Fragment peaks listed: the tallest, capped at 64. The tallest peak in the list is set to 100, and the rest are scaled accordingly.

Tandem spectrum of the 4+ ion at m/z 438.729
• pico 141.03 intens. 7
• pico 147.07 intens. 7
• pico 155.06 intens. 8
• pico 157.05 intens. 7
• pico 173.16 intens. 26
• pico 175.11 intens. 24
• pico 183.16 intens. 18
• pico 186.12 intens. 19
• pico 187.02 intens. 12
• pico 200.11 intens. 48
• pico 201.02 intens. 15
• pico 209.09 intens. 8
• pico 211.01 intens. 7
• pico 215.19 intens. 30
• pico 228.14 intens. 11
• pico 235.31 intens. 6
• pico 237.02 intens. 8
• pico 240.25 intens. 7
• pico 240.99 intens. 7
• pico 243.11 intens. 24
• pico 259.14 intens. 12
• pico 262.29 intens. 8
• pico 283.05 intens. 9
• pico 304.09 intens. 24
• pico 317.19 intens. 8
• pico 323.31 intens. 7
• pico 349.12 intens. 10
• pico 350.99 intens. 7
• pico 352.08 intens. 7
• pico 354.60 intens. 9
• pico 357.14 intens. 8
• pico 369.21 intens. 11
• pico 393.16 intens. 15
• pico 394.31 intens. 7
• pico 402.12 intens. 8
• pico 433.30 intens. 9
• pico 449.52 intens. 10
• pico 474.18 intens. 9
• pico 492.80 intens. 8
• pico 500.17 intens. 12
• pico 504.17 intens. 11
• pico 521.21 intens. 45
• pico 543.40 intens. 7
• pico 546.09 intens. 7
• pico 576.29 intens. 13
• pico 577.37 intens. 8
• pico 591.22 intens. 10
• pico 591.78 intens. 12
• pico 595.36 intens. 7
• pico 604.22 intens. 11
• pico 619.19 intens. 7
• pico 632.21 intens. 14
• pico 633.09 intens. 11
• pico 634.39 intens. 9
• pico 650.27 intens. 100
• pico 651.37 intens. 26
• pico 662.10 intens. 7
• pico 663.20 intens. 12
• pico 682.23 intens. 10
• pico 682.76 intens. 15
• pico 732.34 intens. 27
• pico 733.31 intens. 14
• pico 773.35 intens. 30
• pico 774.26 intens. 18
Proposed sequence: LEEQAALHKADIEER
Est. probability: 99%
PTMs: none
Monoisotopic mass: 1750.8850 Da
Matched intensity: 21%
Backbone bonds with an ion: 7 of 14
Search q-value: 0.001
From protein: Plectin (Plec, Q9QXS1)
Protein positions: 2025-2039
Taxon: Mus musculus
Order taken from the database: L1-E2, E3-Q4, A6-K9, A10-I12
Peaks accounted for: 175.11 y1 | 304.09 y2 | 433.30 y3 | 732.34 y6 | 591.78 y10++ | 243.11 b2 | 500.17 b4 | 157.05 y1-H2O | 369.21 b7-H2O++ | 215.19 a2 | 733.31 y6 M+1

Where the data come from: Source organism: Mus musculus. Enzymatic digestion was performed using trypsin. The fragment scans are low resolution (about ±0.5 m/z).